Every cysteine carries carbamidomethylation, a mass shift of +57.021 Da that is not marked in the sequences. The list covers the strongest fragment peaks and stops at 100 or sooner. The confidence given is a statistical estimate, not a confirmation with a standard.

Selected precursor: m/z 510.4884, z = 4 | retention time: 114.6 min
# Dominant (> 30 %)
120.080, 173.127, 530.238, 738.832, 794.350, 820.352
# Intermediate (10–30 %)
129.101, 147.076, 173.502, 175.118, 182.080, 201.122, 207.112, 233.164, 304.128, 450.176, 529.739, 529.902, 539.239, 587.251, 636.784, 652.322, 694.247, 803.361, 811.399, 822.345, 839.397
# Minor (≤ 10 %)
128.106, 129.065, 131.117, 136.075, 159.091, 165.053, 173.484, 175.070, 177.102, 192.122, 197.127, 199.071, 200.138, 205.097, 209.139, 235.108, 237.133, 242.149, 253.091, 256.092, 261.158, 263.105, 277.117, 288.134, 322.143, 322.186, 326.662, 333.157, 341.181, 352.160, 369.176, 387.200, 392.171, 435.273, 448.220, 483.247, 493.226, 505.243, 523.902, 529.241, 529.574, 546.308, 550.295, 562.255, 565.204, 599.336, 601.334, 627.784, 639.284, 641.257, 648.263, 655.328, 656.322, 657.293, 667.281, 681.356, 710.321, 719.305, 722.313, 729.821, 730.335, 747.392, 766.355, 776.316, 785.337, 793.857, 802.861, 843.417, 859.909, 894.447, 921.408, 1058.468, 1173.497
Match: SSFIQGFVDHVKEDCDR (confidence 0.99)
Mods: only the fixed ones
Monoisotopic mass: 2037.9214 Da
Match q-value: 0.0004
Organism: Mus musculus
Measured neutral mass: 2037.924 Da
Cleavage: one end was not made by the enzyme
Peak annotations:
120.080: immonium F
738.832: y12(2+)
794.350: y13-NH3(2+)
822.345: y6
529.739: y8(2+)
147.076: a2
694.247: y5
587.251: y9(2+)
304.128: b3-H2O
636.784: y10(2+)
450.176: y3
803.361: y13(2+) isotope
175.118: y1
802.861: y13(2+)
175.070: b2
921.408: y7
793.857: y13-H2O(2+)
710.321: y11(2+)
352.160: int VDH
565.204: y4
627.784: y10-H2O(2+)
729.821: y12-H2O(2+)
1058.468: y8
1173.497: y9
322.143: b3
333.157: int QGF

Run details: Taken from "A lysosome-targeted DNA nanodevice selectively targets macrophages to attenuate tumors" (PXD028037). The sample derives from Mus musculus. The sample was digested using trypsin. Run on Orbitrap Fusion Lumos, fragmented with HCD.